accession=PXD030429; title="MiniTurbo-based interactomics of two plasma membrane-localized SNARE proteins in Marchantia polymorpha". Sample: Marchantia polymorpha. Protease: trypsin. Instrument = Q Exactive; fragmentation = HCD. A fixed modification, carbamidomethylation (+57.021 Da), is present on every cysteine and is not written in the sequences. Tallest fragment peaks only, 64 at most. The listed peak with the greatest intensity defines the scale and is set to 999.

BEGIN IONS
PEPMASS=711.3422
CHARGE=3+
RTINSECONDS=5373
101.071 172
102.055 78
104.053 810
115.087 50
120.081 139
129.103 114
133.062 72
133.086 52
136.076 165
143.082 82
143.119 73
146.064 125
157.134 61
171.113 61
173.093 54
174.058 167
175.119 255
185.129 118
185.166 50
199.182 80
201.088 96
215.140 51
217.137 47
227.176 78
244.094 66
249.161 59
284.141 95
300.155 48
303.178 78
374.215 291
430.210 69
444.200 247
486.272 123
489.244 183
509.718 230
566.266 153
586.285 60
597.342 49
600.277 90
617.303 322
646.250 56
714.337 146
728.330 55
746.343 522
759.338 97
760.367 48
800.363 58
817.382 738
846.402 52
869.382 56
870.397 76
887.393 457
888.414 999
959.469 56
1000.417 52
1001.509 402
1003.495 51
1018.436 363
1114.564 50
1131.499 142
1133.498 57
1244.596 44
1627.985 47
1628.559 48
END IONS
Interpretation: [Acetyl]-MDDKGGIQMLLAAEQDAQR - 99%
Modifications: acetylation on the N-terminus | Bond coverage: 14 of 18 | Source protein: V-type proton ATPase subunit G (AXG93_1988s1240, A0A176VVJ0) | Protein's organism: Marchantia polymorpha | Measured neutral mass: 2131.005 Da
Explained peaks: 888.414 -> y8, 104.053 -> imm M, 817.382 -> y7, 746.343 -> y6, 887.393 -> b8, 1001.509 -> y9, 1018.436 -> b9, 617.303 -> y5, 374.215 -> y3, 175.119 -> y1, 444.200 -> b8 2+, 509.718 -> b9 2+, 489.244 -> y4, 101.071 -> imm Q, 174.058 -> b1, 566.266 -> b10 2+, 1131.499 -> b10, 146.064 -> a1, 486.272 -> int(IQML), 185.129 -> int(LA), 759.338 -> b7, 201.088 -> int(AE), 600.277 -> y5-NH3, 143.082 -> int(AA), 199.182 -> int(LL-CO), 303.178 -> y2, 227.176 -> int(LL), 102.055 -> imm E, 870.397 -> y8-H2O, 143.119 -> int(GI-CO), 430.210 -> int(GIQM), 244.094 -> int(QD), 171.113 -> int(GI), 157.134 -> int(LA-CO), 800.363 -> y7-NH3, 869.382 -> b8-H2O, 646.250 -> b6, 728.330 -> y6-H2O, 173.093 -> int(AE-CO), 1000.417 -> b9-H2O, 115.087 -> int(AA-CO), 1114.564 -> y10, 1244.596 -> b11